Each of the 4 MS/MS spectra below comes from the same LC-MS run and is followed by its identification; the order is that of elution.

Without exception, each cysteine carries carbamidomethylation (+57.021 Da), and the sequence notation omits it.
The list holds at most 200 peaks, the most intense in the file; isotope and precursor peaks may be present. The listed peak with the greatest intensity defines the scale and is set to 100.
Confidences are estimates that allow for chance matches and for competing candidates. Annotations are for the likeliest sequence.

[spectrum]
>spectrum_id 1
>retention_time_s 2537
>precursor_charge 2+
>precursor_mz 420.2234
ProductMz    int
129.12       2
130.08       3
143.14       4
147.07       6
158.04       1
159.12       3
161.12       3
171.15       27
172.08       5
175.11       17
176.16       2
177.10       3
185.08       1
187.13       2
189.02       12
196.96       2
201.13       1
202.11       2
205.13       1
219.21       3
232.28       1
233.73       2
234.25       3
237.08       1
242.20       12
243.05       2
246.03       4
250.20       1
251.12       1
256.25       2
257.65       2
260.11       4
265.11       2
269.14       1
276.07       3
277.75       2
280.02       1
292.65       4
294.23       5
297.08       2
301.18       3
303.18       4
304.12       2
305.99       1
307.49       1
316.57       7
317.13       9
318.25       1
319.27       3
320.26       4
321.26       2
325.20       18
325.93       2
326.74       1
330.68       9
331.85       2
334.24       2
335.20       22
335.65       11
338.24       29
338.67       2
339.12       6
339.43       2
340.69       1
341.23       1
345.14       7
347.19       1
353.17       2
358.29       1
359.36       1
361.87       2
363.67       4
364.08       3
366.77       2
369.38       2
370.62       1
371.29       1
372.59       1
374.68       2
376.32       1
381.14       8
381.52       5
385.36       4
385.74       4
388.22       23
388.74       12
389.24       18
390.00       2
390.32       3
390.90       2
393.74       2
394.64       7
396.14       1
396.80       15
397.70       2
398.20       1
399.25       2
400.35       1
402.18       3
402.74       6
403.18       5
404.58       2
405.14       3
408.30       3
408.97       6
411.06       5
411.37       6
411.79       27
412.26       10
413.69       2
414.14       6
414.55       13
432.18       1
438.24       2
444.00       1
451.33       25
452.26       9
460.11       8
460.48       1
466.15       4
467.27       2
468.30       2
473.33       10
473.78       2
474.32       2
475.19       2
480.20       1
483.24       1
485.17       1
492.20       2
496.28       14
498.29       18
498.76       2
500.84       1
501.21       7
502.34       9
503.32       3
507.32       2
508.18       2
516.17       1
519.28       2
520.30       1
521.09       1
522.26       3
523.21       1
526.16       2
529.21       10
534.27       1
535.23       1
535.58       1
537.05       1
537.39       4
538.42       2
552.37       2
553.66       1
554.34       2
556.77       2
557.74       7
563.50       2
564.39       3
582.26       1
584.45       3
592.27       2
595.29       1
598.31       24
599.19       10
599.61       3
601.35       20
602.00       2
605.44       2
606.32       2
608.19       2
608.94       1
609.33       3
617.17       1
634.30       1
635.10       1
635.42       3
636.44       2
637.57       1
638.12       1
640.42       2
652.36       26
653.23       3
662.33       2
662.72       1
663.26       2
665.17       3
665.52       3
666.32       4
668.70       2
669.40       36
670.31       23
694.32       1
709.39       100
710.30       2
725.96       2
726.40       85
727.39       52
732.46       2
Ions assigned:
175.11  y1
338.24  y2
451.33  y3
598.31  y4
669.40  y5
335.20  y5++
726.40  y6
171.15  b2
242.20  b3
502.34  b5
320.26  y2-H2O
652.36  y5-NH3
709.39  y6-NH3
143.14  a2
452.26  y3 isotope
503.32  b5 isotope
599.19  y4 isotope
653.23  y5-NH3 isotope
710.30  y6-NH3 isotope
727.39  y6 isotope
Peptide candidates: {"IGAM[Oxidation]LYR": 0.99}
Chemical formula: C37H62N10O10S
Intensity explained: 43%
Backbone bonds with an ion: 6 of 6
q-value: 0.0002

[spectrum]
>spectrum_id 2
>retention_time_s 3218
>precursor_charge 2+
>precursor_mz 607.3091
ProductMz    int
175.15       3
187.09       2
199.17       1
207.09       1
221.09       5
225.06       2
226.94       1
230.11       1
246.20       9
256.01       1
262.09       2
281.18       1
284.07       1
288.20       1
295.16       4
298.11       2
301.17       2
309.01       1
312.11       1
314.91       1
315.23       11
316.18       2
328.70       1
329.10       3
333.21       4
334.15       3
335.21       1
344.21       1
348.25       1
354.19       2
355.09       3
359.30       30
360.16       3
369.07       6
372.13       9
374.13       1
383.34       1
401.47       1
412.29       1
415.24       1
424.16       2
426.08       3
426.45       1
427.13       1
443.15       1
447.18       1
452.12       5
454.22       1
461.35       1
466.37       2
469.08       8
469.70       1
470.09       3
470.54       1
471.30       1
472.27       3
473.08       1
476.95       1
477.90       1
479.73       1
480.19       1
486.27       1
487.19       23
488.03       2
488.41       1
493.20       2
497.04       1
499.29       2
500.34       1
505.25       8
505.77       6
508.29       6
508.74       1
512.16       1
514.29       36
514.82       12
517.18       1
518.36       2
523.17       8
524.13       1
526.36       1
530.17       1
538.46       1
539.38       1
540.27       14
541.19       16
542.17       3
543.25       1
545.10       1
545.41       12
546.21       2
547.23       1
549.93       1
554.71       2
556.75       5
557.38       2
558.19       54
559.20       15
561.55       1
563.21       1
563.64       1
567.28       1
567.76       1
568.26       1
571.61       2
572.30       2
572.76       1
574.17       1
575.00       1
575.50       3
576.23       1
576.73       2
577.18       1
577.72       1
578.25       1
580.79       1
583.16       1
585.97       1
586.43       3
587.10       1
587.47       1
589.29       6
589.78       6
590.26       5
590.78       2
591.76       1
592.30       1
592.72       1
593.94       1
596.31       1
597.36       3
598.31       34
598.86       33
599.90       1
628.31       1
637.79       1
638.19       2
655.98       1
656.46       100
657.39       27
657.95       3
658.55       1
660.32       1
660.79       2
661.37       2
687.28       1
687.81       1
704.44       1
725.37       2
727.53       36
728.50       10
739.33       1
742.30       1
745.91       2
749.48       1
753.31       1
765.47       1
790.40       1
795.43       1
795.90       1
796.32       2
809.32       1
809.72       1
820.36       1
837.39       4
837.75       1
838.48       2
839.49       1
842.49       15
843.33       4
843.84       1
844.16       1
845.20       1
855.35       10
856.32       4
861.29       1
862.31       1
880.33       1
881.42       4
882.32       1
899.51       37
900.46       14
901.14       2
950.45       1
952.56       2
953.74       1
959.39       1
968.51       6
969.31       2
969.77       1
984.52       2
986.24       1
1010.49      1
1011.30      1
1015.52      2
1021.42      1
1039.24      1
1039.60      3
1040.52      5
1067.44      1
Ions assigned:
175.15  y1
246.20  y2
359.30  y3
472.27  y4
656.46  y6
727.53  y7
842.49  y8
899.51  y9
514.29  y10++
187.09  b2
315.23  b3
372.13  b4
487.19  b5
558.19  b6
855.35  b9
968.51  b10
1039.60  b11
881.42  y9-H2O
505.25  y10-H2O++
354.19  b4-H2O
355.09  b4-NH3
540.27  b6-H2O
541.19  b6-NH3
638.19  b7-NH3
837.39  b9-H2O
598.31  precursor-H2O++
360.16  y3 isotope
473.08  y4 isotope
488.03  b5 isotope
542.17  b6-NH3 isotope
559.20  b6 isotope
657.39  y6 isotope
728.50  y7 isotope
843.33  y8 isotope
856.32  b9 isotope
882.32  y9-H2O isotope
900.46  y9 isotope
Peptide candidates: {"ADQGDAPSILAR": 0.99}
Chemical formula: C50H84N16O19
Intensity explained: 63%
Backbone bonds with an ion: 9 of 11
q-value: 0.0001

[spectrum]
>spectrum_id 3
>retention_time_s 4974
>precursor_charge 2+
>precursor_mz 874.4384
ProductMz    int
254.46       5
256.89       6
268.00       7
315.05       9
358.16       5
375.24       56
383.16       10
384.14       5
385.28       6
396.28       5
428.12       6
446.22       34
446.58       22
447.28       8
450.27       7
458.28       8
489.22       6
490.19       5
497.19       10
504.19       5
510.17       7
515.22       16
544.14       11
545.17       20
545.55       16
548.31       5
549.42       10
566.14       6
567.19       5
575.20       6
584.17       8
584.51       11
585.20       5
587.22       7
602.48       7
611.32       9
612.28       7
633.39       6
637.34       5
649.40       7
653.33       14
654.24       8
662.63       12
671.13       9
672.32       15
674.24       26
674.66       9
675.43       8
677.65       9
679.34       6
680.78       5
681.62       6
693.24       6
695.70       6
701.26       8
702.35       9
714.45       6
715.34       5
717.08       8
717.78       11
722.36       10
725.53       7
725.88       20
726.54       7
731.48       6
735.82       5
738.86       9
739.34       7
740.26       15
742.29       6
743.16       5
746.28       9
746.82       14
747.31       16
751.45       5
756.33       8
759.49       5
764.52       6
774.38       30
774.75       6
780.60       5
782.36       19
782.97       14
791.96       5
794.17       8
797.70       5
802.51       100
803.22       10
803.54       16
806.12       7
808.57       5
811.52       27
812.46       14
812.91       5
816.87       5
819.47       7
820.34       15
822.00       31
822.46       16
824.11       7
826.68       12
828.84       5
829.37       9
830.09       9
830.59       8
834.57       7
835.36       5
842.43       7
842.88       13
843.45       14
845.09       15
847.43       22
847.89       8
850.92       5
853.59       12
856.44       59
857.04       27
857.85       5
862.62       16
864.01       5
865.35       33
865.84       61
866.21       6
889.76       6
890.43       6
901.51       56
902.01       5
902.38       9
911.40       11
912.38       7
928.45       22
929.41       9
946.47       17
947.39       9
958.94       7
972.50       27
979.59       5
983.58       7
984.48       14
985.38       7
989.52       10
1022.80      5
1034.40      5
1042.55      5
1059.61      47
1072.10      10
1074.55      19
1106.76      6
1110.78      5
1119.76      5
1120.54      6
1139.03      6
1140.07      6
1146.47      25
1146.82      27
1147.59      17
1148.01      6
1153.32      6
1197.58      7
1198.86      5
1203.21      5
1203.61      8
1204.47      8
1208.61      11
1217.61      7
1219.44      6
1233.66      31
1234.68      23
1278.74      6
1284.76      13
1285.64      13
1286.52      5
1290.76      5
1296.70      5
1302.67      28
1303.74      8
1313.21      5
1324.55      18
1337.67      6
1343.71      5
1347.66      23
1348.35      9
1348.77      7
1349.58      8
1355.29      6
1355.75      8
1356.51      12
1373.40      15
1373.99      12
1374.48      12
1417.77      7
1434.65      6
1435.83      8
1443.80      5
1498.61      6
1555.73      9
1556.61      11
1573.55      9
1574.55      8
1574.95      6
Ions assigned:
375.24  y3
446.22  y4
802.51  y7
901.51  y8
972.50  y9
1059.61  y10
1146.47  y11
1233.66  y12
1347.66  y13
1434.65  y14
774.38  y15++
515.22  b5
847.43  b9
946.47  b10
1074.55  b11
1203.61  b12
1302.67  b13
358.16  y3-NH3
1042.55  y10-NH3
383.16  b4-H2O
497.19  b5-H2O
672.32  b7-NH3
829.37  b9-H2O
928.45  b10-H2O
1555.73  b16-H2O
674.24  y6 or y13++
865.84  precursor-H2O++
947.39  b10 isotope
1234.68  y12 isotope
1303.74  b13 isotope
Peptide candidates: {"EALSNSSSAVQEVASLR": 0.99}
Chemical formula: C71H122N22O29
Intensity explained: 33%
Backbone bonds with an ion: 13 of 16
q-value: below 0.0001

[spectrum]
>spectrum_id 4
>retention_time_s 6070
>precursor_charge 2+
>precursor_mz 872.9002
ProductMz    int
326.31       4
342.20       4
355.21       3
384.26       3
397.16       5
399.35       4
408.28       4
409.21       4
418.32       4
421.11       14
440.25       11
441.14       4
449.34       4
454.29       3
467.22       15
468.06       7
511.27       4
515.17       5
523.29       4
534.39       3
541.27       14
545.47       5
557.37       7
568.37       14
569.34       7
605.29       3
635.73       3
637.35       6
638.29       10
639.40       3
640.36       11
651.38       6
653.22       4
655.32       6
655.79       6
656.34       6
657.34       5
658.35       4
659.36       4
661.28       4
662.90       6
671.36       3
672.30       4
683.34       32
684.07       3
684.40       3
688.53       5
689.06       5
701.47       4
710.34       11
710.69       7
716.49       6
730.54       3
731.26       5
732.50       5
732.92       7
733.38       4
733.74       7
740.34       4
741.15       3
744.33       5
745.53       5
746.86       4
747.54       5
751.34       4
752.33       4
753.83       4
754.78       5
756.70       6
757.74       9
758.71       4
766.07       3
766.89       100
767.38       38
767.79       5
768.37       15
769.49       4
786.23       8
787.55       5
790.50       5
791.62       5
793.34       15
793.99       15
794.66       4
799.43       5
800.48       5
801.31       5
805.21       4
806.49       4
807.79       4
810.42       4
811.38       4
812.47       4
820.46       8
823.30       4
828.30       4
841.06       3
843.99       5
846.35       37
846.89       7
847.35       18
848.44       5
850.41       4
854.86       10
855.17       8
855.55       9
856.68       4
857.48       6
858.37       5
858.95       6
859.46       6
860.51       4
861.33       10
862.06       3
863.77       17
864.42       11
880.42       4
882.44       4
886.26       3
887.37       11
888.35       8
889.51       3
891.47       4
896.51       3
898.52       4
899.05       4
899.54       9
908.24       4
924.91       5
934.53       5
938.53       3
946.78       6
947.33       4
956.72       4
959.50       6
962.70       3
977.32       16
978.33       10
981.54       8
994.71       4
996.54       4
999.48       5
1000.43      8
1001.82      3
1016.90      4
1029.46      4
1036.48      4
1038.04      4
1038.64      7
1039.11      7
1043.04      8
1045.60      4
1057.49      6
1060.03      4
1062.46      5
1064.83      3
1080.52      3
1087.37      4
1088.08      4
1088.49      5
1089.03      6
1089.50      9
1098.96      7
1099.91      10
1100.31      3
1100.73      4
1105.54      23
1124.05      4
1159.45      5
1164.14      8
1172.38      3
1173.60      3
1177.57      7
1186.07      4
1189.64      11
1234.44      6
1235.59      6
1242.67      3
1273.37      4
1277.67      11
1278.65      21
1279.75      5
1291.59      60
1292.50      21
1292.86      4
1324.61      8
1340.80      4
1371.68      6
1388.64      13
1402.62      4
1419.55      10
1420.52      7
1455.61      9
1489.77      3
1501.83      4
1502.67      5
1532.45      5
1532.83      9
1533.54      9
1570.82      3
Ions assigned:
421.11  y3
568.37  y4
683.34  y5
846.35  y6
977.32  y7
1105.54  y8
1291.59  y10
1419.55  y11
710.34  y11++
1532.83  y12
766.89  y12++
326.31  b3
454.29  b4
511.27  b5
640.36  b6
899.54  b8
1062.46  b9
1177.57  b10
1324.61  b11
1455.61  b12
863.77  precursor-H2O++
978.33  y7 isotope
1292.50  y10 isotope
1420.52  y11 isotope
Peptide candidates: {"VILQGEQMYDFMDR": 0.99}
Chemical formula: C76H117N19O24S2
Intensity explained: 30%
Backbone bonds with an ion: 11 of 13
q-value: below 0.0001

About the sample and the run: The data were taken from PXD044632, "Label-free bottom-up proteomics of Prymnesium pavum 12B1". The analysed material came from Prymnesium parvum. Sample conditions: strain: 12B1; material: lyophilized cell pellet; extract: tryptic peptides (urea/SDS lysate). The digesting enzyme was trypsin. Fragmentation: CID; instrument: Orbitrap Fusion. Low-resolution MS/MS; allow 0.5 m/z on fragment masses.